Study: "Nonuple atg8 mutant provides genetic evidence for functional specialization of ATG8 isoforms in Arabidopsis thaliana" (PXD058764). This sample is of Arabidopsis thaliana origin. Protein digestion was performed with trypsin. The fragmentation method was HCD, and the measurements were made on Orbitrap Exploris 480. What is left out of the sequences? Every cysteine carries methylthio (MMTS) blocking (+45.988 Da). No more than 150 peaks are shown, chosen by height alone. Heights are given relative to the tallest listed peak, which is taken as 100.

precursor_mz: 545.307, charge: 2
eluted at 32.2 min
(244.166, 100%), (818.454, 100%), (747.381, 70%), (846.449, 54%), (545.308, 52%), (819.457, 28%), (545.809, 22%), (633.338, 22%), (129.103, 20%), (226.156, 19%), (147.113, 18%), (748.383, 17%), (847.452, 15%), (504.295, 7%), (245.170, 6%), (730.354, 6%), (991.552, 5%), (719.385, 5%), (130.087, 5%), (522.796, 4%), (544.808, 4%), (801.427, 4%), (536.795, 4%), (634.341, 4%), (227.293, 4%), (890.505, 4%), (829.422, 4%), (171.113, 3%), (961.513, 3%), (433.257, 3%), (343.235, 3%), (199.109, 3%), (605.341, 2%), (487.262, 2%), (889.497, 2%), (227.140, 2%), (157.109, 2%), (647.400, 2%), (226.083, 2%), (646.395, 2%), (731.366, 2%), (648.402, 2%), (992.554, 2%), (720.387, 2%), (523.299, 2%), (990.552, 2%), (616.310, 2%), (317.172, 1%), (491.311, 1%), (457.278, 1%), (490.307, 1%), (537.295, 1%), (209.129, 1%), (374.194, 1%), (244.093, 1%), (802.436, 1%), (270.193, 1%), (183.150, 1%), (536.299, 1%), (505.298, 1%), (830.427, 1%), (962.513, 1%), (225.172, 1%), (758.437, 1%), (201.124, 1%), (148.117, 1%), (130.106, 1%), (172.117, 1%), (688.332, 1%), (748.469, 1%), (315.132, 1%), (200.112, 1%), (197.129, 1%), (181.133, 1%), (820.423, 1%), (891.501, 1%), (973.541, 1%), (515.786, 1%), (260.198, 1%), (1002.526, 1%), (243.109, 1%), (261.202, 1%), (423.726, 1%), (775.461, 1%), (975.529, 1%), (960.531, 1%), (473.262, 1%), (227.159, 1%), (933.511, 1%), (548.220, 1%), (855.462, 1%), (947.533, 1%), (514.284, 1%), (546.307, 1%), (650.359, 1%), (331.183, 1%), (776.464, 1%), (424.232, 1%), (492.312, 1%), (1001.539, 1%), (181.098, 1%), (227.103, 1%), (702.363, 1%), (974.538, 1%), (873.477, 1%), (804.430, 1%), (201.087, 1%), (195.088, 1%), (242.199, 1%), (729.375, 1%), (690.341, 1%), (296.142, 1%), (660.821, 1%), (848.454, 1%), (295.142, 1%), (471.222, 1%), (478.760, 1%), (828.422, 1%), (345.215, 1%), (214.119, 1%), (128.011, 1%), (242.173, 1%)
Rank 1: RIYAENVPK
ID confidence: high
Other possibilities: none found
Theoretical neutral mass: 1088.5978 Da | Share of listed intensity explained: 87% | Bond coverage: 8 of 8 | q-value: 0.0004 | Measured neutral mass: 1088.599 Da
Ion assignments: 147.11 y1+ | 244.17 y2+ | 343.24 y3+ | 457.28 y4+ | 820.42 y7+ | 933.51 y8+ | 270.19 b2+ | 433.26 b3+ | 504.30 b4+ | 633.34 b5+ | 317.17 b5++ | 747.38 b6+ | 374.19 b6++ | 846.45 b7+ | 423.73 b7++ | 129.10 y1-H2O+ | 130.09 y1-NH3+ | 226.16 y2-H2O+ | 227.14 y2-NH3+ | 616.31 b5-NH3+ | 729.38 b6-H2O+ | 730.35 b6-NH3+ | 829.42 b7-NH3+ | 242.20 a2+ | 605.34 a5+ | 719.39 a6+ | 818.45 a7+ | 536.30 precursor-H2O++ | 536.80 precursor-NH3++ | 545.31 precursor++ | 197.13 int VP | 201.09 int AE | 214.12 int NV | 226.08 int EN-H2O | 244.09 int EN | 315.13 int AEN | 130.11 y1-H2O+ M+1 | 148.12 y1+ M+1 | 227.16 y2-H2O+ M+1 | 245.17 y2+ M+1 | 424.23 b7++ M+1 | 505.30 b4+ M+1 | 537.30 precursor-NH3++ M+1 | 545.81 precursor++ M+1 | 546.31 precursor++ M+2 | 634.34 b5+ M+1 | 720.39 a6+ M+1 | 748.38 b6+ M+1 | 819.46 a7+ M+1 | 830.43 b7-NH3+ M+1 | 847.45 b7+ M+1 | 848.45 b7+ M+2